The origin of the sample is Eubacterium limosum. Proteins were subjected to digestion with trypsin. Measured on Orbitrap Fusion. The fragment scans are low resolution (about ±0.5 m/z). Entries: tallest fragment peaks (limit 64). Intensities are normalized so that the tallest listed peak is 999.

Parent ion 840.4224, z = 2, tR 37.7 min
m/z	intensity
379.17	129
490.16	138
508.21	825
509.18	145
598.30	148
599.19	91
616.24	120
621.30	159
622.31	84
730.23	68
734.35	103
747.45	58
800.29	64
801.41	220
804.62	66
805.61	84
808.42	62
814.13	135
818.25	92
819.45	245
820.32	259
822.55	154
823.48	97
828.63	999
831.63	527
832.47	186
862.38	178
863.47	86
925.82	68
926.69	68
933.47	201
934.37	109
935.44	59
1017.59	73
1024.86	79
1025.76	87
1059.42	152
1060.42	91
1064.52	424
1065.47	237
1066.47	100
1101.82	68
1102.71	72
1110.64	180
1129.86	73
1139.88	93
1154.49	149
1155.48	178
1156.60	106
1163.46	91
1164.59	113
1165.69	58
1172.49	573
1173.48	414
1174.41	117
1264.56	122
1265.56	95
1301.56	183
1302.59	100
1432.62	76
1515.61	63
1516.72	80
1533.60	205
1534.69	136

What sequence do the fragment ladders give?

Precursor m/z 840.4224, charge 2+, neutral mass 1678.830 Da.

In the y series, reading runs from the C-terminus and begins at water plus a proton (19.018):
y(n) 379.17: +360.15 = unidentified residues
y(n) 508.21: +129.04 = E
y(n) 621.30: +113.09 = L/I
y(n) 734.35: +113.05 = L/I
y(n) 862.38: +128.03 = K/Q
y(n) 933.47: +71.09 = A
y(n) 1064.52: +131.05 = M
y(n) 1163.46: +98.94 = V
y(n) 1264.56: +101.10 = T
Step from the final y ion to the whole peptide (MH+): 415.28 = unidentified residues

The b series is read from the N-terminus and starts from a proton (1.007):
b(n) 616.24: +615.23 = unidentified residues
b(n) 747.45: +131.21 = M
b(n) 818.25: +70.80 = A
b(n) 1059.42: +241.17 = possibly K/Q + L/I
b(n) 1172.49: +113.07 = L/I
b(n) 1301.56: +129.07 = E
b(n) 1432.62: +131.06 = M
b(n) 1533.60: +100.98 = T
Subtract the last b ion from the whole peptide (MH+, less water): 128.23 = K/Q

Putting the steps together: [gap 415.28]TVMA(K/Q)LLEMT(K/Q). This is not a full sequence. Leu and Ile weigh the same, so both are written L.

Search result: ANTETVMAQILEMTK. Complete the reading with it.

415.28: ANTE, 415.170 by calculation
The peptide's calculated mass is 1678.827 Da.

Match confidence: near certain, 99%
Explained peaks: 379.17 y3 | 490.16 y4-H2O | 508.21 y4 | 509.18 y4+i | 598.30 b6-H2O | 616.24 b6 | 621.30 y5 | 622.31 y5+i | 730.23 b7-NH3 | 734.35 y6 | 747.45 b7 | 800.29 b8-H2O | 818.25 b8 | 831.63 prec-H2O^2 | 862.38 y7 | 863.47 y7+i | 933.47 y8 | 934.37 y8+i | 1059.42 b10 | 1060.42 b10+i | 1064.52 y9 | 1065.47 y9+i | 1154.49 b11-H2O | 1155.48 b11-NH3 | 1156.60 b11-NH3+i | 1163.46 y10 | 1172.49 b11 | 1173.48 b11+i | 1264.56 y11 | 1265.56 y11+i | 1301.56 b12 | 1302.59 b12+i | 1432.62 b13 | 1515.61 b14-H2O | 1516.72 b14-NH3 | 1533.60 b14 | 1534.69 b14+i